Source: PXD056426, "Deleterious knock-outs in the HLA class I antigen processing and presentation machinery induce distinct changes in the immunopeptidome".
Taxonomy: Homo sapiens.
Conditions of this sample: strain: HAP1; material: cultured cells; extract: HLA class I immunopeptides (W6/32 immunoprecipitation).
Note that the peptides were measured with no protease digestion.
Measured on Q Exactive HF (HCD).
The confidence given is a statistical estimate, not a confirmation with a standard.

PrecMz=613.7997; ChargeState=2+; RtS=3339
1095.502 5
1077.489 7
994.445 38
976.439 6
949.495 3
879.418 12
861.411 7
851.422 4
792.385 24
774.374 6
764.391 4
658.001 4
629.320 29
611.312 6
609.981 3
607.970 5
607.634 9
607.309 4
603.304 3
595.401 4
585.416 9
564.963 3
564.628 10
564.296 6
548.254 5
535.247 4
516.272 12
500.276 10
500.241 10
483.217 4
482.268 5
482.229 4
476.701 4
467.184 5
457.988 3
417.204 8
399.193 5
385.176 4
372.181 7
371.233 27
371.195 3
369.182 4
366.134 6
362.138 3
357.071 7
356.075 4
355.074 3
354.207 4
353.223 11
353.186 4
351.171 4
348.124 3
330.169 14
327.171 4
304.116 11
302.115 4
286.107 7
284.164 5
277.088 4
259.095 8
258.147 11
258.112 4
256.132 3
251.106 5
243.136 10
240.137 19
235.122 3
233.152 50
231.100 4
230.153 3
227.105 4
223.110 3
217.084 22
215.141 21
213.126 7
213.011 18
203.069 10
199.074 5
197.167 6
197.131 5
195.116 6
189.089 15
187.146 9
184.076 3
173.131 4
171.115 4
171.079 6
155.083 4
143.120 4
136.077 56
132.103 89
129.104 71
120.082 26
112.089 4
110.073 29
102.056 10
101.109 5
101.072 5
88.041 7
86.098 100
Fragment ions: 132.103 is y1 +L; 233.152 is y2 +T; 258.147 is b2 +KE; 371.233 is b3 +I; 500.276 is b4 +E; 629.320 is b5 +E; 792.385 is b6 +Y; 879.418 is b7 +S; 994.445 is b8 +D; 1095.502 is b9 +T; 548.254 is b9++; 215.141 is y2-H2O; 330.169 is y3-H2O; 417.204 is y4-H2O; 240.137 is b2-H2O; 353.223 is b3-H2O; 354.207 is b3-NH3; 482.268 is b4-H2O; 611.312 is b5-H2O; 774.374 is b6-H2O; 861.411 is b7-H2O; 976.439 is b8-H2O; 1077.489 is b9-H2O; 101.109 is a1; 230.153 is a2; 764.391 is a6; 851.422 is a7; 189.089 is DT-CO internal; 199.074 is DT-H2O internal; 203.069 is SD internal; 217.084 is DT internal; 223.110 is YS-CO internal; 231.100 is EE-CO internal; 243.136 is EI internal; 251.106 is YS internal; 259.095 is EE internal; 286.107 is SDT-H2O internal; 304.116 is SDT internal; 348.124 is YSD-H2O internal; 366.134 is YSD internal; 372.181 is EIE internal; 467.184 is YSDT internal; 535.247 is IEEY internal; 86.098 is immonium L/I; 88.041 is immonium D; 102.056 is immonium E; 136.077 is immonium Y
Shortlist:
1. KEIEEYSDTL (99%)
PTMs: none; Chemical formula: C53H83N11O22; Explained intensity: 65%; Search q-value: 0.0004; Protein: 5'-3' DNA helicase ZGRF1 (ZGRF1, Q86YA3); Residues: 633-642; Organism: Homo sapiens; Neutral mass: 1225.585 Da; Residues whose order the peaks leave open: K1-E2